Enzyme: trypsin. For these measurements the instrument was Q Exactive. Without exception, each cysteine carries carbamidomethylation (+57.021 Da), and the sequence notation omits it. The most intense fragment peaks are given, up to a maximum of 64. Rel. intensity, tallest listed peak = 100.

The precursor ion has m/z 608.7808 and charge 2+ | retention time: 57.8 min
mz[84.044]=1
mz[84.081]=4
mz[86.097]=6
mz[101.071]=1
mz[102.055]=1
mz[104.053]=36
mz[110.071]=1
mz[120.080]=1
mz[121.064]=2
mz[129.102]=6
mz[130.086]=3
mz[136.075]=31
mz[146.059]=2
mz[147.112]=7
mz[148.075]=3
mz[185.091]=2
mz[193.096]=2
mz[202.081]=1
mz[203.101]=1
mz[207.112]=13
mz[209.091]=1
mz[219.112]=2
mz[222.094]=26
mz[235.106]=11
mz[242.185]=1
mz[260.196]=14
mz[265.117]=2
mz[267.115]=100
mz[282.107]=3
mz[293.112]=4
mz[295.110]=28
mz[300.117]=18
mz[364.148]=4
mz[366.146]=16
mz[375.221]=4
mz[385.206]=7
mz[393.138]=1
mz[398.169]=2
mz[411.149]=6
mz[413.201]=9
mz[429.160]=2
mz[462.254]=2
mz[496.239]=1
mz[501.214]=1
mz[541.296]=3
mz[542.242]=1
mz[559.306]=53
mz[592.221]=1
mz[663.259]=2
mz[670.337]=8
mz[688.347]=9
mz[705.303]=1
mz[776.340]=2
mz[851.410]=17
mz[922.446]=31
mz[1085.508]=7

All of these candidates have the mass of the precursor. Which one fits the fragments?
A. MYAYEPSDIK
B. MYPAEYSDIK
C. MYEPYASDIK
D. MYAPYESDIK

MYAYEPSDIK, option A.

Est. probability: 99%
Labelled peaks: 147.112 y1 +K; 260.196 y2 +I; 375.221 y3 +D; 462.254 y4 +S; 559.306 y5 +P; 688.347 y6 +E; 851.410 y7 +Y; 922.446 y8 +A; 1085.508 y9 +Y; 295.110 b2 +MY; 366.146 b3 +A; 129.102 y1-H2O; 130.086 y1-NH3; 242.185 y2-H2O; 541.296 y5-H2O; 670.337 y6-H2O; 267.115 a2; 185.091 PS internal; 207.112 YA-CO internal; 235.106 YA internal; 265.117 YE-CO internal; 282.107 PSD-H2O internal; 293.112 YE internal; 300.117 PSD internal; 364.148 AYE internal; 398.169 YAY internal; 413.201 PSDI internal; 429.160 EPSD internal; 84.044 E-H2O immonium; 84.081 K-NH3 immonium; 86.097 L/I immonium; 102.055 E immonium; 104.053 M immonium; 136.075 Y immonium